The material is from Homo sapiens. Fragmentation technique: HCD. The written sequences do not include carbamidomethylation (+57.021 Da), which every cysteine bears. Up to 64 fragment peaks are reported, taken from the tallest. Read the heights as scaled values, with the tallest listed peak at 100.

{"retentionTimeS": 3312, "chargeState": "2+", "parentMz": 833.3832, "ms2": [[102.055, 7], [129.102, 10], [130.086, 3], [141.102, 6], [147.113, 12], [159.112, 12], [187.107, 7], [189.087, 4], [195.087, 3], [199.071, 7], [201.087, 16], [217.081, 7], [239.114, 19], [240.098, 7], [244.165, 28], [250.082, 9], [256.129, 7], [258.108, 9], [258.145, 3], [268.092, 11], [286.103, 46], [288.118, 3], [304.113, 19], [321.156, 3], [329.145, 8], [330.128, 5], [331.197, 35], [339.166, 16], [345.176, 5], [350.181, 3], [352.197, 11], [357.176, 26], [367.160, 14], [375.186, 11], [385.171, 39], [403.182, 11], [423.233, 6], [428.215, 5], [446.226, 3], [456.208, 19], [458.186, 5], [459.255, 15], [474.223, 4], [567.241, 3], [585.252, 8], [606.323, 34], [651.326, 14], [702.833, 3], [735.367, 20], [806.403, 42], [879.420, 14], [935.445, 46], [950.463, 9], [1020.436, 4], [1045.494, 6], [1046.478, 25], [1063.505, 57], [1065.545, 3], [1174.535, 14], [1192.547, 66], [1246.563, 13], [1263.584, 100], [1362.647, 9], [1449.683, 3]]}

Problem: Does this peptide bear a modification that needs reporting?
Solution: Nope.

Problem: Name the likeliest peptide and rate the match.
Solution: ESSVAEQEAEFQSPK
Match confidence: 99%

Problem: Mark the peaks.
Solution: {"102.055": "a1", "129.102": "y1-H2O", "130.086": "y1-NH3", "147.113": "y1", "159.112": "internal SV-CO", "187.107": "internal SV", "189.087": "a2", "199.071": "b2-H2O", "201.087": "internal AE", "217.081": "b2", "240.098": "internal EQ-H2O", "244.165": "y2", "258.108": "internal EQ", "258.145": "internal SVA", "286.103": "b3-H2O", "304.113": "b3", "329.145": "internal AEQ", "330.128": "internal EAE", "331.197": "y3", "345.176": "internal SSVA", "375.186": "a4", "385.171": "b4-H2O", "403.182": "b4", "428.215": "internal VAEQ", "446.226": "a5", "456.208": "b5-H2O", "458.186": "internal AEQE", "459.255": "y4", "474.223": "b5", "585.252": "b6-H2O", "606.323": "y5", "735.367": "y6", "806.403": "y7", "935.445": "y8", "1045.494": "y9-H2O", "1046.478": "y9-NH3", "1063.505": "y9", "1174.535": "y10-H2O", "1192.547": "y10", "1246.563": "y11-NH3", "1263.584": "y11", "1362.647": "y12", "1449.683": "y13"}

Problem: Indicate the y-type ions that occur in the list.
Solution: y1, y2, y3, y4, y5, y6, y7, y8, y9, y10, y11, y12 and y13.

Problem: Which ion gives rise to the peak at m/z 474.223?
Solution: At m/z 474.223 the ion is b5, which denotes the first 5 residues (ESSVA), charge 1+.

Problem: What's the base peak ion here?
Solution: For m/z 1263.584, the assignment is y11: the last 11 residues (AEQEAEFQSPK), charge 1+.

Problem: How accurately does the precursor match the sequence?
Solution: Expected m/z 833.3838; deviation -0.7 ppm.